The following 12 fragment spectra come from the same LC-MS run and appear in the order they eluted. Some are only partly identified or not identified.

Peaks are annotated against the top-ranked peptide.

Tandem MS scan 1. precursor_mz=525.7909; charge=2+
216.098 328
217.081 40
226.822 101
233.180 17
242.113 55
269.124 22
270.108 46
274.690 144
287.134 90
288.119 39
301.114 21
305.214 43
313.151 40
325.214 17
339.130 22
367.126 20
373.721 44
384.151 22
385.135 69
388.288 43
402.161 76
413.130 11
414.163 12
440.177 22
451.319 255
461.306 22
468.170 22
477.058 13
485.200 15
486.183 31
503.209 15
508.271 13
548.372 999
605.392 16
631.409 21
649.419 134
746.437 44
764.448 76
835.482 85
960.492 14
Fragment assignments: y2 548.372, b2 216.098, y1 451.319, y3 649.419, b3 287.134, y5 835.482, b4 402.161, y4 764.448, b4-NH3 385.135, b3-NH3 270.108, y4-H2O 746.437, y4-H2O++ 373.721, tag ion 305.214, DT internal 217.081, ADT internal 288.119, b5-NH3 486.183, b4-H2O 384.151, b3-H2O 269.124, NAD internal 301.114, y3-H2O 631.409, b5 503.209, b5-H2O 485.200
Proposed peptides:
* TNADTPK[TMTpro], probability 99%
Mods: a TMTpro tag on K7
Protein's organism: Bdellovibrio bacteriovorus
Order not fixed by the main ion series: T1-N2

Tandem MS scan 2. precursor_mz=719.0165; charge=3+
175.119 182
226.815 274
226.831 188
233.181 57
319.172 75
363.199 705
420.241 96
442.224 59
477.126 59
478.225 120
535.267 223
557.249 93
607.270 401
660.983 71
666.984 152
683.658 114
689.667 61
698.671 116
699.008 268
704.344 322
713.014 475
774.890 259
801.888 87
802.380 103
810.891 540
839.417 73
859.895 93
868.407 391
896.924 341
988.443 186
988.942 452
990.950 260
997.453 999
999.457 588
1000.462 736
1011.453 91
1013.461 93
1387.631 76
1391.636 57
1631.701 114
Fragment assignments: y3 363.199, y12++ 810.891, parent-H2O+++ 713.014, y5 607.270, y13++ 868.407, b11++ 896.924, b9++ 774.890, b2 535.267, y1 175.119, y4 478.225, y12-NH3++ 802.380, b1 420.241, y13-NH3++ 859.895, y12-H2O++ 801.888, b10++ 839.417
Proposed peptides:
* [TMTpro]-DDATGNK[TMTpro]TDEDSTR and a sodium ion in place of a proton (+21.982 Da), position not fixed by the fragments, probability 40%
* something unlisted, probability 60%

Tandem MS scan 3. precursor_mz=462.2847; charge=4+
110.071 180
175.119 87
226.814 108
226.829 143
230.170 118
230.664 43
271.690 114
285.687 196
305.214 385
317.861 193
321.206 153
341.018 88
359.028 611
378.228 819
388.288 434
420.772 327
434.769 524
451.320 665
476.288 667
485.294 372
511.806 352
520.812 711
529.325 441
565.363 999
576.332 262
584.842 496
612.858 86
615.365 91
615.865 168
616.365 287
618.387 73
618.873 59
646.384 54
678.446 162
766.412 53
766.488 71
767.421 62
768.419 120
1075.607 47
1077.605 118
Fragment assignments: y2 565.363, b4++ 378.228, b7++ 520.812, b6-H2O++ 476.288, y1 451.320, b5++ 434.769, b8++ 584.842, tag ion 305.214, b6++ 485.294, b7-H2O++ 511.806, b8-NH3++ 576.332, b2++ 285.687, imm. H 110.071, y3 678.446, b3++ 321.206, K[TMTpro]AN internal 618.387
Proposed peptides:
* HK[TMTpro]ANLTAQINK[TMTpro], probability 99%
Mods: a TMTpro tag on K2 and a TMTpro tag on K11
Order not fixed by the main ion series: H1-K2

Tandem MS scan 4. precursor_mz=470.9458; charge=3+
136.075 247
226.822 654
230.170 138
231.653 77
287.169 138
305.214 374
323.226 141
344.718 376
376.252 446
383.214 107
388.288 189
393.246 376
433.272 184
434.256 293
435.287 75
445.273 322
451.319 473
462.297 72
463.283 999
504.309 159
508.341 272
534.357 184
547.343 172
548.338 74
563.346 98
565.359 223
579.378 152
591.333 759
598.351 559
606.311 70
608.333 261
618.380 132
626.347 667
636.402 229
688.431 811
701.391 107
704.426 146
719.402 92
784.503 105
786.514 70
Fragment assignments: b2 463.283, y4 688.431, b3 626.347, a3 598.351, y1 451.319, b1 376.252, y4++ 344.718, y5++ 393.246, tag ion 305.214, b2-H2O 445.273, b3-H2O 608.333, imm. Y 136.075, y2 534.357, a2 435.287
Proposed peptides:
* [TMTpro]-ASYPPGT[Dehydrated]K[TMTpro], probability 90%
Mods: a TMTpro tag on the N-terminus, dehydration on T7 and a TMTpro tag on K8
Protein's organism: Bdellovibrio bacteriovorus
Order not fixed by the main ion series: P5-G6

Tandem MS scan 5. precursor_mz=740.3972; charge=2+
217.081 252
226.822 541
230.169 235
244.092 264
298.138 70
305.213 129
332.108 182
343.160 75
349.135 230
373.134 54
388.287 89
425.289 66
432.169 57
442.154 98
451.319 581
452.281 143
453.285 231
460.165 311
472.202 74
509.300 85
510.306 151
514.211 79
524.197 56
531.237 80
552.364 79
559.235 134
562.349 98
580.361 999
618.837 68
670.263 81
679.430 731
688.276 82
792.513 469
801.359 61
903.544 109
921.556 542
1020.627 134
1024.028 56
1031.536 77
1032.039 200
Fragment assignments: y2 580.361, y3 679.430, y1 451.319, y5 921.556, y4 792.513, b4 460.165, DQ internal 244.092, b2 217.081, b3 332.108, y5-H2O++ 452.281, b5 559.235, y6 1020.627, tag ion 305.213, y5-H2O 903.544, b4-H2O 442.154, y2-H2O 562.349, b6 688.276, b6-H2O 670.263, a5 531.237, DQV internal 343.160, EDQV internal 472.202, b7 801.359, a4 432.169, EDQ internal 373.134
Proposed peptides:
* SEDQVELVEK[TMTpro], probability 99%
Mods: a TMTpro tag on K10
Order not fixed by the main ion series: S1-E2

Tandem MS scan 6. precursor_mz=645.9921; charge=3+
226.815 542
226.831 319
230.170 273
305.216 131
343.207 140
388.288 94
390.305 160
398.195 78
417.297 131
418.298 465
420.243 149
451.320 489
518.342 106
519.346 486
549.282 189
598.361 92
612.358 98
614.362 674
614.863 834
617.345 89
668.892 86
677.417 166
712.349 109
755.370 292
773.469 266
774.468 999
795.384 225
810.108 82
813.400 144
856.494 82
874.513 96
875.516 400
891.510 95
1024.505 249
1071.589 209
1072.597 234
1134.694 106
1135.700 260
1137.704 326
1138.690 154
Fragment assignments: y7 755.370, y10 1024.505, b4-H2O 795.384, b2 549.282, b1 420.243, b4 813.400, y3 343.207, tag ion 305.216, b3 712.349
Proposed peptides:
* [TMTpro]-N[Deamidated]EYTVPTAPAEDAPR, probability 85%
* something unlisted, probability 15%
Mods: a TMTpro tag on the N-terminus and deamidation on N1
Order not fixed by the main ion series: P6-A8, P9-D12, A13-R15

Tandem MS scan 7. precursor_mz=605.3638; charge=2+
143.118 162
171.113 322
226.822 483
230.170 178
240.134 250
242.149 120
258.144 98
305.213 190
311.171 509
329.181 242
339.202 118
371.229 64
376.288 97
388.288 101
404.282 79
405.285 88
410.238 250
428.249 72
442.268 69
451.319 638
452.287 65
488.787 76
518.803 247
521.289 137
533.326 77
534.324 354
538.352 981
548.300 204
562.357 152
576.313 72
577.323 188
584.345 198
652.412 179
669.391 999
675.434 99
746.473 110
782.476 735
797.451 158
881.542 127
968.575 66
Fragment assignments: y3 669.391, y2 538.352, y4 782.476, y1 451.319, b4-H2O 311.171, b2 171.113, VAS-H2O internal 240.134, b5-H2O 410.238, b4 329.181, tag ion 305.213, a2 143.118, y5 881.542, b3 242.149, VAS internal 258.144, b5 428.249, y6 968.575, ASVL internal 371.229
Proposed peptides:
* AVASVLMSK[TMTpro], probability 99%
Mods: a TMTpro tag on K9
Order not fixed by the main ion series: A1-V2

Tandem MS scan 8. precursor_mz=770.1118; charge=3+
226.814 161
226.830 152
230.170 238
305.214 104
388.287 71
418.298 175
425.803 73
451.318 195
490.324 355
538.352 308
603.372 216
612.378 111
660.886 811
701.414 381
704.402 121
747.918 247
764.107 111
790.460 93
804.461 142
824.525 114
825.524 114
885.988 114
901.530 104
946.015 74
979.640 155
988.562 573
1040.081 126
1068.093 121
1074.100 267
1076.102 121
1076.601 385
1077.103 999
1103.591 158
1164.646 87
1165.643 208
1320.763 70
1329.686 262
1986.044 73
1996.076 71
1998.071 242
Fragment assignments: b6++ 660.886, y6 988.562, y3 701.414, b3++ 490.324, y2 538.352, y9 1329.686, b8++ 747.918, b5++ 603.372, y1 451.318, b1 418.298, y7 1103.591, b3 979.640, b9++ 804.461, b7++ 704.402, b10++ 885.988, parent-H2O+++ 764.107, y5 901.530, tag ion 305.214, y11++ 946.015, b2++ 425.803, b6 1320.763
Proposed peptides:
* [TMTpro]-LK[TMTpro]EPEN[Deamidated]SSIYSK[TMTpro], probability 99%
Mods: a TMTpro tag on the N-terminus, a TMTpro tag on K2, deamidation on N6 and a TMTpro tag on K12
Order not fixed by the main ion series: P4-E5

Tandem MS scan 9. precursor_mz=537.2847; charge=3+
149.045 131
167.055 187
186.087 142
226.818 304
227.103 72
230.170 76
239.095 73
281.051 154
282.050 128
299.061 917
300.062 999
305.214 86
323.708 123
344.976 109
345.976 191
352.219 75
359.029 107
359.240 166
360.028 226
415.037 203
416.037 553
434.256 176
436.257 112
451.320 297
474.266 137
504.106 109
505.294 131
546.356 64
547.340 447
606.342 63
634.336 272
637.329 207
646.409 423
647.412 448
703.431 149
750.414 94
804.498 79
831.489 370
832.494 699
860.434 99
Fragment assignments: b3 634.336, y5 637.329, b1 434.256, y3 359.240, y4 474.266, b2 505.294, b5 860.434, y6 750.414, tag ion 305.214, a3 606.342
Proposed peptides:
* [TMTpro]-EAEPEIYN[Deamidated]AIR, probability 90%
Mods: a TMTpro tag on the N-terminus and deamidation on N8
Order not fixed by the main ion series: P4-E5, A9-R11

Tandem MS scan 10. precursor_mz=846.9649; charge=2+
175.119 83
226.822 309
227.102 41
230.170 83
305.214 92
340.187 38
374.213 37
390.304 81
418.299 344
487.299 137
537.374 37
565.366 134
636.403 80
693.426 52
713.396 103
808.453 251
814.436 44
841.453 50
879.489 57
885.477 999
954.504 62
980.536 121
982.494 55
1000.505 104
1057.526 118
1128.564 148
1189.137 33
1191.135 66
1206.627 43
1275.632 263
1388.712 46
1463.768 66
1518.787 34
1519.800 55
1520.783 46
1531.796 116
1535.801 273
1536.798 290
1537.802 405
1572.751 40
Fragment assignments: y8 885.477, b1 418.299, y12 1275.632, b5 808.453, y11 1128.564, y4 487.299, b2 565.366, b7 980.536, y10 1057.526, y9 1000.505, y6 713.396, tag ion 305.214, y1 175.119, a1 390.304, b3 636.403, b6 879.489, y9-H2O 982.494, b4 693.426, y7 814.436, b9 1206.627, PE internal 227.102, PEL internal 340.187, y3 374.213, a2 537.374
Proposed peptides:
* [TMTpro]-LFAGN[Deamidated]ATPELAQR, probability 99%
Mods: a TMTpro tag on the N-terminus and deamidation on N5
Order not fixed by the main ion series: P8-E9, A11-Q12

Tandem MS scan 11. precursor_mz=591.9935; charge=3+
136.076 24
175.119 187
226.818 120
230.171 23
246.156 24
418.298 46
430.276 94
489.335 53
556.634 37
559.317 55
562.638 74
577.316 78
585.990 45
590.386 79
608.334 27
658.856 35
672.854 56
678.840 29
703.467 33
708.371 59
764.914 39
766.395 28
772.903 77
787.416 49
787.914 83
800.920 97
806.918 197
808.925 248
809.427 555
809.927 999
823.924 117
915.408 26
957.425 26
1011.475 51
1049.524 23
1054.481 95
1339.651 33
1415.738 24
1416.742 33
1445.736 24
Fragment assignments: y1 175.119, y9-NH3 1054.481, y4 430.276, b3 590.386, y5 559.317, b2 489.335, b1 418.298, parent-H2O+++ 585.990, b10 M+1 1416.742, y12-NH3 1339.651, b4 703.467, y12++ 678.840, y8-NH3 957.425, y2 246.156, imm. Y 136.076, b10 1415.738
Proposed peptides:
* [TMTpro]-LATLPTYEEAIAR, carrying a sodium ion in place of a proton (+21.982 Da) at an undetermined site, probability 90%

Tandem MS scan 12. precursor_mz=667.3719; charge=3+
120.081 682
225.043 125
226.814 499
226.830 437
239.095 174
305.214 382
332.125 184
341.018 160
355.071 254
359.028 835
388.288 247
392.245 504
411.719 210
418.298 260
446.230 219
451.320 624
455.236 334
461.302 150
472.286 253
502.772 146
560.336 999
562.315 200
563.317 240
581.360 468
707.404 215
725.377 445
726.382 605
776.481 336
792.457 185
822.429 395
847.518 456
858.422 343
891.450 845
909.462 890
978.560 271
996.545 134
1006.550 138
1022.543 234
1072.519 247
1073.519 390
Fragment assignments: b3 560.336, b6 909.462, b6-H2O 891.450, imm. F 120.081, y1 451.320, b1 392.245, y5 847.518, b5 822.429, tag ion 305.214, y4 776.481, y6 978.560, b7 1022.543, b4 707.404, MAE internal 332.125, a2 461.302
Proposed peptides:
* [TMTpro]-SPAFDSIMAET[Dehydrated]LK[TMTpro], probability 55%
* [TMTpro]-SPAFDSIMAE[Dehydrated]TLK[TMTpro], probability 35%

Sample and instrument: The proteins were cleaved with trypsin. What were the spectra measured on? Orbitrap Fusion Lumos.